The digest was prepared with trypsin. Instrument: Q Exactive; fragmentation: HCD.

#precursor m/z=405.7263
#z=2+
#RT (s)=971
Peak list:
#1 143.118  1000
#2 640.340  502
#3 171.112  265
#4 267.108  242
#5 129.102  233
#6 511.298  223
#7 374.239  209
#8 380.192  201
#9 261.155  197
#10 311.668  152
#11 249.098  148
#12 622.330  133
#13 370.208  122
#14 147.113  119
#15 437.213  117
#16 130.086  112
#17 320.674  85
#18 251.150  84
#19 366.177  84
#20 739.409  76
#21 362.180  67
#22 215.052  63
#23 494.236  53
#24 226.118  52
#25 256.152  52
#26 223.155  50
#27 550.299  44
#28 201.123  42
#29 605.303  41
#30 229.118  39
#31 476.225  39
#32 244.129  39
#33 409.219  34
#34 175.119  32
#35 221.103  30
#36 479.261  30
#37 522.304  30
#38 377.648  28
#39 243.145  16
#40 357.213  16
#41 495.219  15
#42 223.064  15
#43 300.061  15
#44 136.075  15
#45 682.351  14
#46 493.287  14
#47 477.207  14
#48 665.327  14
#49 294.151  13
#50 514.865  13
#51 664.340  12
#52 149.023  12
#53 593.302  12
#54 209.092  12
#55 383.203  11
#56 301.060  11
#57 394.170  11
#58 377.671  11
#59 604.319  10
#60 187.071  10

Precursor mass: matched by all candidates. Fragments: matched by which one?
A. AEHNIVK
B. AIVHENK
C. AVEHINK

Answer: C (AVEHINK). A count of matched b and y ions gives 4 for A, 6 for B and 13 for C.

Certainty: 99%
Annotated peaks: 129.10 -> y1-H2O | 130.09 -> y1-NH3 | 143.12 -> a2 | 147.11 -> y1 | 171.11 -> b2 | 201.12 -> int. VE-CO | 223.16 -> int. HI-CO | 229.12 -> int. VE | 243.15 -> y2-H2O | 244.13 -> y2-NH3 | 249.10 -> int. EH-H2O | 251.15 -> int. HI | 256.15 -> y4++ | 261.16 -> y2 | 267.11 -> int. EH | 311.67 -> y5-H2O++ | 320.67 -> y5++ | 357.21 -> y3-NH3 | 362.18 -> int. EHI-H2O | 366.18 -> int. VEH | 370.21 -> y6++ | 374.24 -> y3 | 380.19 -> int. EHI | 409.22 -> a4 | 437.21 -> b4 | 479.26 -> int. VEHI | 493.29 -> y4-H2O | 494.24 -> int. EHIN | 511.30 -> y4 | 522.30 -> a5 | 550.30 -> b5 | 622.33 -> y5-H2O | 640.34 -> y5 | 664.34 -> b6 | 739.41 -> y6